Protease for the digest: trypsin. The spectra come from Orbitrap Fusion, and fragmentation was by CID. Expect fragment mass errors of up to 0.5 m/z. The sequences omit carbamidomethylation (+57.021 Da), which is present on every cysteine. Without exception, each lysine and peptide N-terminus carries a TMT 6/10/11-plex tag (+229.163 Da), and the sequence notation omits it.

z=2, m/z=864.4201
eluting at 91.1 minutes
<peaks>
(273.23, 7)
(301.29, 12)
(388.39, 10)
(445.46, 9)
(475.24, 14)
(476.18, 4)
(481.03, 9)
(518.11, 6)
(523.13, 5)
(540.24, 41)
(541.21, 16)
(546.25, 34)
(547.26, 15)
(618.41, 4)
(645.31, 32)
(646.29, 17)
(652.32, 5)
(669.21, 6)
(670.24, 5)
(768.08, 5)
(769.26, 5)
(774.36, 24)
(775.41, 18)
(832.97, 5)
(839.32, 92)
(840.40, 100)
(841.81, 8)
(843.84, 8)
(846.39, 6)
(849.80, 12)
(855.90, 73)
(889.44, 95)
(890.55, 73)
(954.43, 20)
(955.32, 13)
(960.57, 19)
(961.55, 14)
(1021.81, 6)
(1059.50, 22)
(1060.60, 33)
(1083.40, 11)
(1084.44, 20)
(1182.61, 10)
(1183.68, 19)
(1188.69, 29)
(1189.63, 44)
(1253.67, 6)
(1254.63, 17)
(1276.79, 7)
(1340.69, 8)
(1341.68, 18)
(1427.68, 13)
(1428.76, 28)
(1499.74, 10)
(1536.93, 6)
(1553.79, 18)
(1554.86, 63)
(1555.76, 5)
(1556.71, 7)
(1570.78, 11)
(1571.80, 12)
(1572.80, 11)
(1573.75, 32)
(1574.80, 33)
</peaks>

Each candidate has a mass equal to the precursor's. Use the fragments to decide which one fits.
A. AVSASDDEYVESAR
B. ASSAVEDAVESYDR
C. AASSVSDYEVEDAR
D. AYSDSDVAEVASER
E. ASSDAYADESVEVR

B.

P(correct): 99%
Peak annotations: {"y4": 540.24, "y5": 669.21, "y7": 839.32, "y8": 954.43, "y9": 1083.40, "y10": 1182.61, "y11": 1253.67, "y12": 1340.69, "y13": 1427.68, "b1": 301.29, "b2": 388.39, "b3": 475.24, "b4": 546.25, "b5": 645.31, "b6": 774.36, "b7": 889.44, "b8": 960.57, "b9": 1059.50, "b10": 1188.69, "b13": 1553.79, "y4-NH3": 523.13, "y5-NH3": 652.32, "y11-H2O++": 618.41, "a4": 518.11, "b3 isotope": 476.18, "y4 isotope": 541.21, "b4 isotope": 547.26, "b5 isotope": 646.29, "y8 isotope": 955.32, "b8 isotope": 961.55}